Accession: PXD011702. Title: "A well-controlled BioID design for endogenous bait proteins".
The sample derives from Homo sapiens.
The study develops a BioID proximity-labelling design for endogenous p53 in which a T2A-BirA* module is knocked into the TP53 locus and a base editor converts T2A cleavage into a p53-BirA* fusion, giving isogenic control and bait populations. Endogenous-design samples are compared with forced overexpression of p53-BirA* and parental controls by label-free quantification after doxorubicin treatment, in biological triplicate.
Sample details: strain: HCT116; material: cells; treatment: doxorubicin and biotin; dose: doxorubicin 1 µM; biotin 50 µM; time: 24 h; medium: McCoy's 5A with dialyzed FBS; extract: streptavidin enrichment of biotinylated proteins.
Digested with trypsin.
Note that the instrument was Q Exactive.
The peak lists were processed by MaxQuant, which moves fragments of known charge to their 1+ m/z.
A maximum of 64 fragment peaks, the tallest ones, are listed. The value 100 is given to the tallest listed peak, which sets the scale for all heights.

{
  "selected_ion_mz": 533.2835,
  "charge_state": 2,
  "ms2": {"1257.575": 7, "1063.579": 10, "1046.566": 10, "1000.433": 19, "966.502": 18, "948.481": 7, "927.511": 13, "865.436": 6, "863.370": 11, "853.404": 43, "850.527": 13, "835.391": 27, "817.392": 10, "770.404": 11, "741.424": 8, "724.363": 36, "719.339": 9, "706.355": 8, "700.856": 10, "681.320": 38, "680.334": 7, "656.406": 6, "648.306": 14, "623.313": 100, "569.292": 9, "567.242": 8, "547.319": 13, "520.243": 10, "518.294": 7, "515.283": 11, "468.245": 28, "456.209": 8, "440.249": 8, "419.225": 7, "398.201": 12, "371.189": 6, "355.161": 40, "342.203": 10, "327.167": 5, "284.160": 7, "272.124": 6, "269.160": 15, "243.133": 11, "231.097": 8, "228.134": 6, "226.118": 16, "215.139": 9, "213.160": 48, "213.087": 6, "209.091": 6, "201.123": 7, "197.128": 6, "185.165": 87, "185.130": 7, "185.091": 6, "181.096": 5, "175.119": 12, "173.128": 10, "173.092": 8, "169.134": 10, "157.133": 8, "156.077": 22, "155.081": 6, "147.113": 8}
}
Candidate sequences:
1) VLETPQEIH (99%)
PTMs: none; Elemental formula: C47H76N12O16; Share of listed intensity explained: 57%; Bonds covered: 6 of 8; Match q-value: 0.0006; Taxon: Homo sapiens; Peptide ends: one end was not made by the enzyme
Annotation: 623.313 y5 | 185.165 a2 | 213.160 b2 | 853.404 y7 | 355.161 internal PQE | 724.363 y6 | 468.245 internal PQEI | 835.391 y7-H2O | 156.077 y1 | 226.118 internal PQ | 269.160 y2 | 398.201 y3 | 243.133 internal LE | 342.203 b3 | 215.139 internal LE-CO | 456.209 internal ETPQ | 231.097 internal ET | 706.355 y6-H2O | 948.481 y8-H2O | 371.189 internal QEI | 213.087 internal ET-H2O | 327.167 internal TPQ